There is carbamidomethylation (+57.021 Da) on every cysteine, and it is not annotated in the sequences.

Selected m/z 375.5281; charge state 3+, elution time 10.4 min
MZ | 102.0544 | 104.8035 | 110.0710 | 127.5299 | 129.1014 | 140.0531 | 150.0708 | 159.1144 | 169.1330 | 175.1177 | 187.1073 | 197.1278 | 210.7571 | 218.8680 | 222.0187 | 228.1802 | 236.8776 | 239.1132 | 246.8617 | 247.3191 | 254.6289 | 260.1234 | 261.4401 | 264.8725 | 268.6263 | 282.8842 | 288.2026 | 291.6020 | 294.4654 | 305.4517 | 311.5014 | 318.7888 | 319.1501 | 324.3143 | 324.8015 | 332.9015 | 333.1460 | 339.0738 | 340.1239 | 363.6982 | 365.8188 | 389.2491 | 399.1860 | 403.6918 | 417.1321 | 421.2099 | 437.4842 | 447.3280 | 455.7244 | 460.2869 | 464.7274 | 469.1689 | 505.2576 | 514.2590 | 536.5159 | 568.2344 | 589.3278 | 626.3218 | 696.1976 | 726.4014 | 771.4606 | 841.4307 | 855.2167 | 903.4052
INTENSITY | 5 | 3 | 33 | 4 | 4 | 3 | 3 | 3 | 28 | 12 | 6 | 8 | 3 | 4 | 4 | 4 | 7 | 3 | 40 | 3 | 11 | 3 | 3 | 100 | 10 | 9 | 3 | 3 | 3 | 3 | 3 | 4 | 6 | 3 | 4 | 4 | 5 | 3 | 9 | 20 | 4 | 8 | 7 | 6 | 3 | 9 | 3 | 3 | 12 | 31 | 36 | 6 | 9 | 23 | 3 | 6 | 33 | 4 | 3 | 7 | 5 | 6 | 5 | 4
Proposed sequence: PVSDHEATLR (0.99)
Intensity explained: 50%; Precursor neutral mass: 1123.562 Da; Stretches of unproven order: none
Peak labels: 102.0544 immonium E; 110.0710 immonium H; 169.1330 a2; 175.1177 y1; 187.1073 int. VS; 197.1278 b2; 268.6263 b5^2; 288.2026 y2; 333.1460 b6^2; 340.1239 int. SDH; 363.6982 y6^2; 389.2491 y3; 399.1860 b4; 421.2099 y7^2; 455.7244 y8-H2O^2; 460.2869 y4; 464.7274 y8^2; 469.1689 int. SDHE; 505.2576 y9-H2O^2; 514.2590 y9^2; 589.3278 y5

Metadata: The specimen is from Homo sapiens. Fragmentation technique: HCD.